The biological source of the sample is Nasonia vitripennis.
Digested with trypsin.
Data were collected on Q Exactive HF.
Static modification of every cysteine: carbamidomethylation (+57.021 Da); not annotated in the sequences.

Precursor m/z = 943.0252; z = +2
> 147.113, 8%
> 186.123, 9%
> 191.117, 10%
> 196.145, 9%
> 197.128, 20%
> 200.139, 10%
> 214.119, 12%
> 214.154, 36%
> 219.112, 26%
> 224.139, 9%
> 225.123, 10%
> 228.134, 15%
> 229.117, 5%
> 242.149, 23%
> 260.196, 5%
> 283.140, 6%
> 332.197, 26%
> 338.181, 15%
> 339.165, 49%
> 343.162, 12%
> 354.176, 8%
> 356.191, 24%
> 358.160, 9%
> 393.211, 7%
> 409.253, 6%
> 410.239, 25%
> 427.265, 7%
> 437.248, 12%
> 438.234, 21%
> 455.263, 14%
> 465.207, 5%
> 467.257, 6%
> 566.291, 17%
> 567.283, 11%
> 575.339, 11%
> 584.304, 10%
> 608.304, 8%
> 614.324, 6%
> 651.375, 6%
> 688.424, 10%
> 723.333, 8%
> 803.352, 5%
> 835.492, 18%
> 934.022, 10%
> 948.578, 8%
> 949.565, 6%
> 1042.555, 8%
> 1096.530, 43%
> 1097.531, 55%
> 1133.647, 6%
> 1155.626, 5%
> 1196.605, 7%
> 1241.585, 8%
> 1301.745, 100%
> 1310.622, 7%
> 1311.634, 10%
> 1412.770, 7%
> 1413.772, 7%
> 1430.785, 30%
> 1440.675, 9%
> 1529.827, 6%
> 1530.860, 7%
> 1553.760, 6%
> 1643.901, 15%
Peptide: QINVEPANALFLTDVIK
Confidence: 99%
Mods: none | Elemental formula: C86H141N21O26 | Theoretical neutral mass: 1884.0357 Da | Matched intensity: 66% | Bonds covered: 11 of 16 | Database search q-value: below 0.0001 | Neutral mass: 1884.036 Da
Fragment ions:
  147.11 y1
  260.20 y2
  575.34 y5
  688.42 y6
  835.49 y7
  948.58 y8
  1133.65 y10
  1301.75 y12
  651.38 y12++
  1430.79 y13
  1643.90 y15
  242.15 b2
  356.19 b3
  455.26 b4
  584.30 b5
  1412.77 y13-H2O
  1413.77 y13-NH3
  224.14 b2-H2O
  225.12 b2-NH3
  338.18 b3-H2O
  339.17 b3-NH3
  437.25 b4-H2O
  438.23 b4-NH3
  566.29 b5-H2O
  567.28 b5-NH3
  214.15 a2
  427.27 a4
  934.02 prec-H2O++
  186.12 int. NV-CO
  200.14 int. IN-CO
  214.12 int. NV
  228.13 int. IN
  229.12 int. VE
  283.14 int. PAN
  332.20 int. ALF
  343.16 int. NVE
  354.18 int. PANA
  467.26 int. PANAL
  614.32 int. PANALF